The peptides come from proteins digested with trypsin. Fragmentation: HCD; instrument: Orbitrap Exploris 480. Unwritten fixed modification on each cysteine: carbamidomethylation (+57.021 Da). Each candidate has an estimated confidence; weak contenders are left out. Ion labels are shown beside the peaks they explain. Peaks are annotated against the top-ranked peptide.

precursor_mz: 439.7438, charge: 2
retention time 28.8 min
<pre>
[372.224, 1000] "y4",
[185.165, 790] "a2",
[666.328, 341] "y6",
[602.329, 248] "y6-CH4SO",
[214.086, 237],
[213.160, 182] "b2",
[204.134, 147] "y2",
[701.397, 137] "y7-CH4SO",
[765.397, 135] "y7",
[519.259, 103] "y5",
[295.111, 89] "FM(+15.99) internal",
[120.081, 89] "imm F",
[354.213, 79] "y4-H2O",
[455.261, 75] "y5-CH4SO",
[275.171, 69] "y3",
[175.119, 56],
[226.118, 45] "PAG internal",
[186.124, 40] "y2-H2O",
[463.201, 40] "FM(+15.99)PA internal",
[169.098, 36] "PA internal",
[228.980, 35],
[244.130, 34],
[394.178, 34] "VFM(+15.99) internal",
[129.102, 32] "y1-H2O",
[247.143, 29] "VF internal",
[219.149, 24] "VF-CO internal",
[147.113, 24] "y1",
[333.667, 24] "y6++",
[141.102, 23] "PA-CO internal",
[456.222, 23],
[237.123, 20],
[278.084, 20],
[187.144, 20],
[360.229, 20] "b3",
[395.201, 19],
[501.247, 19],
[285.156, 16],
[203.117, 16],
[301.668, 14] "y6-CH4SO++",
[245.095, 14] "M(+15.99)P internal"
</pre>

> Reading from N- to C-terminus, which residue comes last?
K, lysine.

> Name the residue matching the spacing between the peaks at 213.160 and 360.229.
The residue matching the gap of 147.069 is phenylalanine (F), residue mass 147.068.

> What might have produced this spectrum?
{"IVFM(+15.99)PAGK": "secure, 99%"}

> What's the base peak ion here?
Ion: y4. m/z: 372.224. Corresponds to the last 4 residues (PAGK), charge 1+.

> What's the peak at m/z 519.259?
You are looking at y5 at m/z 519.259, which corresponds to the last 5 residues (MPAGK), charge 1+.

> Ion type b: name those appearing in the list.
b2 and b3.